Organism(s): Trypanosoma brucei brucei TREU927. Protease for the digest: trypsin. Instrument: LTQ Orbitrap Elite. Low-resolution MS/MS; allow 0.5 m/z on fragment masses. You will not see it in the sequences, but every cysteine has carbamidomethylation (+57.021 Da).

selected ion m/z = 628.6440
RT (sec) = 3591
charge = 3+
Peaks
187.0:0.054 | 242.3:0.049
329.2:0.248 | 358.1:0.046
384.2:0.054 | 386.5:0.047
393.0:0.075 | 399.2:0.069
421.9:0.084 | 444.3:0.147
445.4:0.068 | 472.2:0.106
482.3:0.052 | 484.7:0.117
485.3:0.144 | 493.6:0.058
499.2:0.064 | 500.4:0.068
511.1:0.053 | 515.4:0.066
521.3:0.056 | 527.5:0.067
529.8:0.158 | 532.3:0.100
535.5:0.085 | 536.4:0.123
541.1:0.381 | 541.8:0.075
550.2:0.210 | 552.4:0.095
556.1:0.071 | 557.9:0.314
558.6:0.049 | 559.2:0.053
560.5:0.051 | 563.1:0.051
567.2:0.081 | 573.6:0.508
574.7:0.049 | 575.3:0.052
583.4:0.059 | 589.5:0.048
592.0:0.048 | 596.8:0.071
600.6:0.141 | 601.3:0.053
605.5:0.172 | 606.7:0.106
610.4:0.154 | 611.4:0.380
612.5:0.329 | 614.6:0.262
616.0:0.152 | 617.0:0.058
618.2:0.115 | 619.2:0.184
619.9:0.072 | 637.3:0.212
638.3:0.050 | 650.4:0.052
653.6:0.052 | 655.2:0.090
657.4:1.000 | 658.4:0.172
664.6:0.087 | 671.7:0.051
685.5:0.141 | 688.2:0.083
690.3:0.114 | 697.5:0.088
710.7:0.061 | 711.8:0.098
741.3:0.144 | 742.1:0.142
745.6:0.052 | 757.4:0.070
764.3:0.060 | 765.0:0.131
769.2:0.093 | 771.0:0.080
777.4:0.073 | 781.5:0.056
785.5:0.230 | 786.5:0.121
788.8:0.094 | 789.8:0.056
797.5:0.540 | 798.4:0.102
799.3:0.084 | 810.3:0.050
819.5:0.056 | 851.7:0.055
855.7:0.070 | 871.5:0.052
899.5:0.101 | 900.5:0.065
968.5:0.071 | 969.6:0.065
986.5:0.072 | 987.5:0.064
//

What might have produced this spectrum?
[Gln->pyro-Glu]-QHASFTPFSIQPWQAR
Confidence: high, 99%
Other possibilities: none close

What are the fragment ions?
y5: 657.4
y5++: 329.2
y6: 785.5
y9++: 567.2
b6: 655.2
b8: 899.5
b9: 986.5
b10++: 550.2
b11++: 614.6
y9-H2O++: 557.9
b6-H2O: 637.3
y5 M+1: 658.4
y6 M+1: 786.5
b8 M+1: 900.5

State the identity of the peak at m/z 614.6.
m/z 614.6 is due to b11++, that is, the first 11 residues (QHASFTPFSIQ), charge 2+.

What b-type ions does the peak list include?
b6, b8, b9, b10 and b11.

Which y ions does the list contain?
y5, y6 and y9.